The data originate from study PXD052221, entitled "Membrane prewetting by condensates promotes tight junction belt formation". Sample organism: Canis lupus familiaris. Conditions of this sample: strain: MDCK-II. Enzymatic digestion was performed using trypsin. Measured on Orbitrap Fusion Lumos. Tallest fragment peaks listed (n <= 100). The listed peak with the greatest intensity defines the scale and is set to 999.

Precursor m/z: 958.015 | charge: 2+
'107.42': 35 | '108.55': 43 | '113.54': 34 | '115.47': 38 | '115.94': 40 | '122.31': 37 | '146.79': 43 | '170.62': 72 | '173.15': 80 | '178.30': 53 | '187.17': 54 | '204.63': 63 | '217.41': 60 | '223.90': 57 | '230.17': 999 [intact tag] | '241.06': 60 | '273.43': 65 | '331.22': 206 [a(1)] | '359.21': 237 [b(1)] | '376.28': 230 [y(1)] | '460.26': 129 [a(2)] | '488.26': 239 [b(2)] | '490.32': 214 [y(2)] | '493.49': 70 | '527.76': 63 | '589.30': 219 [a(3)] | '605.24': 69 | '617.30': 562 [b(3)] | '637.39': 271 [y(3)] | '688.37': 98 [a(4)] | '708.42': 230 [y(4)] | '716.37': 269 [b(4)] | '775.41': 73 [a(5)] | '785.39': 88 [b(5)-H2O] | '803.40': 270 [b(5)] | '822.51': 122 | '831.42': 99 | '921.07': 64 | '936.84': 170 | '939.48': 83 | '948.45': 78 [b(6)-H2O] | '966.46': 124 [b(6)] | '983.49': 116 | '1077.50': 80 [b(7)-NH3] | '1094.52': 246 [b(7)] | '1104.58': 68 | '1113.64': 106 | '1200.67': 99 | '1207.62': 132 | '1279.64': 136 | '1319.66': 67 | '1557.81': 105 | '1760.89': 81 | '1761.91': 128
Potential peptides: {"(+229.16)-EEEVSYQLAFNK(+229.16)": "99%"}
Formula: C81[13C]8H137N17[15N]2O27
Calculated mass: 1914.0140 Da
Intensity explained: 65%
Backbone bonds with an ion: 11 of 11
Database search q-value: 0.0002
Protein match: Exocyst complex component 1 (EXOC1, A0A8C0SWE1)
Protein positions: 820-831
Species: Canis lupus
Residues whose order the peaks leave open: none